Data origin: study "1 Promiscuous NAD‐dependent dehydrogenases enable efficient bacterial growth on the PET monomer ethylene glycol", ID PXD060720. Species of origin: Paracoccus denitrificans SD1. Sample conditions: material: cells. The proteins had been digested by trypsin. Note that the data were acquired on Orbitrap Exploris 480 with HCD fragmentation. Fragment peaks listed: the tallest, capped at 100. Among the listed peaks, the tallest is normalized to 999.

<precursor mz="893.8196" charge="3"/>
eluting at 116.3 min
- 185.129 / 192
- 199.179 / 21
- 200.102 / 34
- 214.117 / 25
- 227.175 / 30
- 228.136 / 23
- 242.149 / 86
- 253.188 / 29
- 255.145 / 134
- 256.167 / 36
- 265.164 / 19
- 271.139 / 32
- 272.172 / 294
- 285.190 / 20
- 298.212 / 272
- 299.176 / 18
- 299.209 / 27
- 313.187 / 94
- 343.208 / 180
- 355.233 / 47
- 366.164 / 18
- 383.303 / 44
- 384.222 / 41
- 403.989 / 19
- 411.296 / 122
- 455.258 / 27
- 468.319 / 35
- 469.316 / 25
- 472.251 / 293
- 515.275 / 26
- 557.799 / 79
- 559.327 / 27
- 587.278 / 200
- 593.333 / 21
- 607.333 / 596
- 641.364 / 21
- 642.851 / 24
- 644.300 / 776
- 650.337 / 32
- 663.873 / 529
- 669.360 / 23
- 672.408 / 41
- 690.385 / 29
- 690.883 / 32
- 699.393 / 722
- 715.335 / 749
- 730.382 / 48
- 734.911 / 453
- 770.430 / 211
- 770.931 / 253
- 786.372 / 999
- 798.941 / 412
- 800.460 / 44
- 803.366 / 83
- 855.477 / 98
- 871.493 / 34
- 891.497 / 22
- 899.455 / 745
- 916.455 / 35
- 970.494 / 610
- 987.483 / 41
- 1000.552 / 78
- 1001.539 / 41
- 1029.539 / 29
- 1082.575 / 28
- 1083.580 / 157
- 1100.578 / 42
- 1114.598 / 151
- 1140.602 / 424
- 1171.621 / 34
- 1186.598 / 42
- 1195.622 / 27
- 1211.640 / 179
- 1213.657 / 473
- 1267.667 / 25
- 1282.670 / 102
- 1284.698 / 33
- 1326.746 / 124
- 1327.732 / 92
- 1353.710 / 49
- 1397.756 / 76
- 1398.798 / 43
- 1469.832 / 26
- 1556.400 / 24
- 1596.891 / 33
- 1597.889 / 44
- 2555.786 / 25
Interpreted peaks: 272.172 (y2), 343.208 (y3), 472.251 (y4), 587.278 (y5), 644.300 (y6), 715.335 (y7), 786.372 (y8), 899.455 (y9), 970.494 (y10), 1083.580 (y11), 1140.602 (y12), 1211.640 (y13), 1282.670 (y14), 1353.710 (y15), 185.129 (b2), 298.212 (b3), 411.296 (b4), 468.319 (b5), 672.408 (b7), 800.460 (b8), 871.493 (b9), 1000.552 (b10), 1114.598 (b11), 1213.657 (b12), 1326.746 (b13), 1596.891 (b17), 255.145 (y2-NH3), 383.303 (a4), 199.179 (internal LI-CO), 200.102 (internal QA), 214.117 (internal NV), 227.175 (internal LI), 228.136 (internal IGG), 242.149 (internal AGL), 256.167 (internal LAA), 271.139 (internal AAAG), 313.187 (internal AAGL), 355.233 (internal ALIG), 1597.889 (b17 13C)
Proposed peptide: LALIGGFQAENVLAAAGLAIAAGDEAPR
Estimated confidence: confident
Not ruled out: none close
Modified residues: none; Elemental formula: C119H195N33O37; Calculated monoisotopic mass: 2678.4392 Da; Error: -0.8 ppm; Share of listed intensity explained: 63%; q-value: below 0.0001; Observed mass: 2678.437 Da